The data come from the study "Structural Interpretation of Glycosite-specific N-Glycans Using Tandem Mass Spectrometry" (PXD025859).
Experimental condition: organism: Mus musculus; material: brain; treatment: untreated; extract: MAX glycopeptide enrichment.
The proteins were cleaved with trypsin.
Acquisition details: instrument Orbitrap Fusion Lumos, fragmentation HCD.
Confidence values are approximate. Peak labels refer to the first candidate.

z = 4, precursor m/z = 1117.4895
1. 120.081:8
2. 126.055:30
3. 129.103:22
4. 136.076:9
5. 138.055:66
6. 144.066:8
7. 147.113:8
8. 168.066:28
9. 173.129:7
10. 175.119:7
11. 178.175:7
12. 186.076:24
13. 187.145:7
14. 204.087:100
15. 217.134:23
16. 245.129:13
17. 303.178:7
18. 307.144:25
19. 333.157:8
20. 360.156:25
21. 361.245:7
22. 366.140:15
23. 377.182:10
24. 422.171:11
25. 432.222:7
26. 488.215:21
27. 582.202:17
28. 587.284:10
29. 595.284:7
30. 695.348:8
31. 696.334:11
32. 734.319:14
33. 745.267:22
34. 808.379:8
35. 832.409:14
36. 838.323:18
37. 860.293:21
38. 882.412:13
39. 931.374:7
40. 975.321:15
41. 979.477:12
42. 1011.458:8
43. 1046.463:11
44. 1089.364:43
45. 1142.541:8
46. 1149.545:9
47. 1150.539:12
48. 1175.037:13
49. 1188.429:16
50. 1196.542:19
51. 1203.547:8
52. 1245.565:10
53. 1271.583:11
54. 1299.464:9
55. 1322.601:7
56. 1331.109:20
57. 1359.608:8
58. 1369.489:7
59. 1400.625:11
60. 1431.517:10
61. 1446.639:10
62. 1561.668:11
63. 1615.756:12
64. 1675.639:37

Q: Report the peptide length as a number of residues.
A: Residues: 38.

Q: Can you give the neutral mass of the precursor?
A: 4465.929 Da, calculated as (m/z − 1.00728) × 4.

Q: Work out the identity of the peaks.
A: 147.113 [y(1)] | 307.144 [y(2)] | 422.171 [y(3)] | 582.202 [y(4)] | 745.267 [y(5)] | 860.293 [y(6)] | 975.321 [y(7)] | 1089.364 [y(8)] | 1188.429 [y(9)] | 1431.517 [y(11)] | 1675.639 [y(13)] | 838.323 [y(13)++] | 695.348 [b(7)] | 832.409 [b(8)] | 979.477 [b(9)] | 1142.541 [b(10)] | 1271.583 [b(11)] | 1400.625 [b(12)] | 1615.756 [b(14)] | 808.379 [b(14)++] | 1175.037 [b(20)++] | 1203.547 [b(21)++] | 1299.464 [y(10)-NH3] | 1245.565 [b(22)-NH3++] | 1331.109 [b(24)-H2O++] | 129.103 [a(2)] | 217.134 [internal PF-CO] | 245.129 [internal PF] | 360.156 [internal PFD] | 488.215 [internal PFDQ] | 587.284 [internal PFDQV] | 734.319 [internal PFTC[+57.0215]LD] | 120.081 [immonium F] | 136.076 [immonium Y]

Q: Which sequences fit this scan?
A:
* GVSLSNHHFYEESKPFTC[+57.0215]LDGTATIPFDQVNDDYC[+57.0215]DC[+57.0215]K: 99%

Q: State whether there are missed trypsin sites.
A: No missed cleavages.

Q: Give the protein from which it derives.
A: Glucosidase 2 subunit beta (Prkcsh, O08795, Mus musculus), residues 22 to 59.